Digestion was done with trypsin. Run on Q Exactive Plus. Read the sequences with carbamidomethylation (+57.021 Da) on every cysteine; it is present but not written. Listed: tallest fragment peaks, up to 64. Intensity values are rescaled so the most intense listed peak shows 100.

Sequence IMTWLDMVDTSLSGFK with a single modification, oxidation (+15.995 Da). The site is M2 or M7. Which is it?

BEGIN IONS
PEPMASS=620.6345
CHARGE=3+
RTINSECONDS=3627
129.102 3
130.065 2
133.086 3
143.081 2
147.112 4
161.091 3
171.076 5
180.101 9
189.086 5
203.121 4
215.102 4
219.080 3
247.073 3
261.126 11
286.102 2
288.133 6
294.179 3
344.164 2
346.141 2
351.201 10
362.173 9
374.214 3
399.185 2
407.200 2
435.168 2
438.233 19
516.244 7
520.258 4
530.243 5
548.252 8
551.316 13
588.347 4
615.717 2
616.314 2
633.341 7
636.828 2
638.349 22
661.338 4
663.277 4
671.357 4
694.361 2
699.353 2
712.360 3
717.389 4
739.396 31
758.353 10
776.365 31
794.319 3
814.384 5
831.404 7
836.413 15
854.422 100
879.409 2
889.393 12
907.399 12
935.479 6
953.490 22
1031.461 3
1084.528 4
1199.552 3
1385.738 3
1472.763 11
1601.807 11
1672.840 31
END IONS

For b2 at 261.126, b3 at 362.173 and b6 at 776.365, M2 gives a match and placement on M7 gives none. The peptide is IM[+15.9949]TWLDMVDTSLSGFK; the site is M2.

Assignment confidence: 99%
Assigned peaks: 854.422: y8, 776.365: b6, 739.396: y7, 638.349: y6, 953.490: y9, 438.233: y4, 836.413: y8-18, 551.316: y5, 889.393: b7-18, 907.399: b7, 261.126: b2, 758.353: b6-18, 351.201: y3, 362.173: b3, 548.252: b4, 516.244: int TWLD, 633.341: a5, 935.479: y9-18, 288.133: int TW, 530.243: b4-18, 189.086: int TS, 171.076: int TS-18, 215.102: int VD, 147.112: y1, 661.338: b5, 520.258: a4, 1084.528: y10, 294.179: y2, 1199.552: y11, 247.073: int DM, 161.091: int TS-28, 712.360: b6-64, 219.080: int DM-28, 129.102: y1-18, 344.164: b3-18, 435.168: int M[+15.9949]TW, 879.409: a7, 346.141: int DMV